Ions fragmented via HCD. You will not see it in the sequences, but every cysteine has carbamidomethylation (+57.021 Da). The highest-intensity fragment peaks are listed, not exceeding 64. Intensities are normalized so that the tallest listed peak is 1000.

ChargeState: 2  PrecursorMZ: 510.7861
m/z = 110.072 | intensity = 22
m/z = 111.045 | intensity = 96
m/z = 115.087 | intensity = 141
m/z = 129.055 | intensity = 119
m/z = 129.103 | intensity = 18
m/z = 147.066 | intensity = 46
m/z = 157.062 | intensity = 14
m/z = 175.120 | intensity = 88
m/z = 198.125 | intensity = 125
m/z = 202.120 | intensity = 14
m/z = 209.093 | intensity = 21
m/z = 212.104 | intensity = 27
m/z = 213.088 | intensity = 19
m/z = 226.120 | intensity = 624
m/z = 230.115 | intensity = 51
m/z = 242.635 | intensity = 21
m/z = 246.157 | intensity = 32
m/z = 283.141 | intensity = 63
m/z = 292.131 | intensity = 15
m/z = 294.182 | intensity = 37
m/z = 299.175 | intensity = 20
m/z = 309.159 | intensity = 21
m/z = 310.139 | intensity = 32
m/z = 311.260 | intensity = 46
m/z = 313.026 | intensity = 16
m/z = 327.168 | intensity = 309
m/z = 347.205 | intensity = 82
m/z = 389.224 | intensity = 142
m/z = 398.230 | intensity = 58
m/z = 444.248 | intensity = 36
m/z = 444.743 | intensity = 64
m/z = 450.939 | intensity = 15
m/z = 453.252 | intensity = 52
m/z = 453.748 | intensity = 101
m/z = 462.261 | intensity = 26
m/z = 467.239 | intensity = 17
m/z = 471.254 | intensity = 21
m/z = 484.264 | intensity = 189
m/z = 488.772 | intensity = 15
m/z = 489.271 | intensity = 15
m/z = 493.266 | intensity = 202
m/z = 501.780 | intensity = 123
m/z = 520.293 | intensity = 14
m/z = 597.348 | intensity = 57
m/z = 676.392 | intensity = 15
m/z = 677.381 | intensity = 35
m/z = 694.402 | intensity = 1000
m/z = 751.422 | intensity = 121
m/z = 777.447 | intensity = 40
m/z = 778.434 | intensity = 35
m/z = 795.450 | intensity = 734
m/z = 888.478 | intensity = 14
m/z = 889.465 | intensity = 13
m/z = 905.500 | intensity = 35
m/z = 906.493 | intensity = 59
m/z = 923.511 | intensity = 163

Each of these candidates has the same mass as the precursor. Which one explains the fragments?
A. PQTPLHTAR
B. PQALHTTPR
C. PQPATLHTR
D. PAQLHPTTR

Best fit: A
b and y ions matched: 14 for A, 6 for B, 6 for C and 3 for D.

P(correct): 0.99
Annotation: 175.120 (y1), 246.157 (y2), 347.205 (y3), 484.264 (y4), 242.635 (y4(2+)), 597.348 (y5), 299.175 (y5(2+)), 694.402 (y6), 795.450 (y7), 398.230 (y7(2+)), 923.511 (y8), 462.261 (y8(2+)), 226.120 (b2), 327.168 (b3), 467.239 (y4-17), 676.392 (y6-18), 677.381 (y6-17), 777.447 (y7-18), 389.224 (y7-18(2+)), 905.500 (y8-18), 453.252 (y8-18(2+)), 453.748 (y8-17(2+)), 209.093 (b2-17), 309.159 (b3-18), 310.139 (b3-17), 198.125 (a2), 501.780 (parent-18(2+)), 202.120 (internal QT-28), 212.104 (internal QT-18), 230.115 (internal QT), 520.293 (internal PLHTA), 110.072 (imm H)